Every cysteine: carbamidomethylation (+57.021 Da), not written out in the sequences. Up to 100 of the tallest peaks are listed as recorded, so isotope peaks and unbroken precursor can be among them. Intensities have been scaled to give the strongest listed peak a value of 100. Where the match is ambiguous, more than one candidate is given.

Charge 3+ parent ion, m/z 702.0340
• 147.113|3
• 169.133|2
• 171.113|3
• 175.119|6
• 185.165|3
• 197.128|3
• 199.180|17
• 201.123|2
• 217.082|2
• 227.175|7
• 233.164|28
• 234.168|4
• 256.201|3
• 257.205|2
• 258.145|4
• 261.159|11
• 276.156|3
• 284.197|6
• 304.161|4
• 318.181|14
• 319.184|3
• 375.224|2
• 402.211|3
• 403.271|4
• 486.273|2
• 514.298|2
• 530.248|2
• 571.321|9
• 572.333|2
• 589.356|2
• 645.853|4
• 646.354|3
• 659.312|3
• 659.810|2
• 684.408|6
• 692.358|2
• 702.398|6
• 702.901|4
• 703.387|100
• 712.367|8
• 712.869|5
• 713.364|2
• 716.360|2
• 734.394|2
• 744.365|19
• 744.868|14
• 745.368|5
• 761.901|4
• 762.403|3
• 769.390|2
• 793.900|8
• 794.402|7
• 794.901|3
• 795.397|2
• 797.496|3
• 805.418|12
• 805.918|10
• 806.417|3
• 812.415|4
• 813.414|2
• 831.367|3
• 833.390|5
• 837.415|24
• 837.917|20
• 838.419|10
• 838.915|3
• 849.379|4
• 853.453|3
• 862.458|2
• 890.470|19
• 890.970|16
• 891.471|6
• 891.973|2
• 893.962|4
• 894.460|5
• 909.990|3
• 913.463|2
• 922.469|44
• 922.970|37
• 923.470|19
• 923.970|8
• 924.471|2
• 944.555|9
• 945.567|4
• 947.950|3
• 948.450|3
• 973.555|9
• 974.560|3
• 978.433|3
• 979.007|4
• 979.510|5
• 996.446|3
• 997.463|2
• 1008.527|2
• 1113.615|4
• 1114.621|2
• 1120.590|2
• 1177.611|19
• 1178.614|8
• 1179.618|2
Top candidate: FLGLSVGLIQQDM[Oxidation]RPEER (99%)
Calculated monoisotopic mass: 2103.0783 Da | Intensity explained: 57% | Backbone bonds with an ion: 10 of 17 | Precursor neutral mass: 2103.080 Da | Stretches of unproven order: G7-L8, I9-D12, M13-E16
Assignments:
  175.119 y1
  233.164 a2
  234.168 a2 iso1
  258.145 int. GLS
  261.159 b2
  284.197 int. LGL
  304.161 y2
  318.181 b3
  319.184 b3 iso1
  659.312 y10++
  659.810 y10++ iso1
  712.367 y12-CH4SO++
  712.869 y12-CH4SO++ iso1
  713.364 y12-CH4SO++ iso2
  744.365 y12++
  744.868 y12++ iso1
  745.368 y12++ iso2
  761.901 y13-CH4SO++
  762.403 y13-CH4SO++ iso1
  769.390 y6-CH4SO
  793.900 y13++
  794.402 y13++ iso1
  794.901 y13++ iso2
  795.397 y13++ iso3
  805.418 y14-CH4SO++
  805.918 y14-CH4SO++ iso1
  806.417 y14-CH4SO++ iso2
  833.390 y6
  837.415 y14++
  837.917 y14++ iso1
  838.419 y14++ iso2
  838.915 y14++ iso3
  890.470 y16-CH4SO++
  890.970 y16-CH4SO++ iso1
  891.471 y16-CH4SO++ iso2
  891.973 y16-CH4SO++ iso3
  893.962 y15++
  894.460 y15++ iso1
  913.463 y16-H2O++
  922.469 y16++
  922.970 y16++ iso1
  923.470 y16++ iso2
  923.970 y16++ iso3
  979.007 y17++
  979.510 y17++ iso1

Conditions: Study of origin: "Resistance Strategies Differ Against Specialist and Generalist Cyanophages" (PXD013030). Experimental condition: organism: Synechococcus; treatment: cyanophage infection. For digestion, trypsin was used. Instrument: Q Exactive; fragmentation: HCD.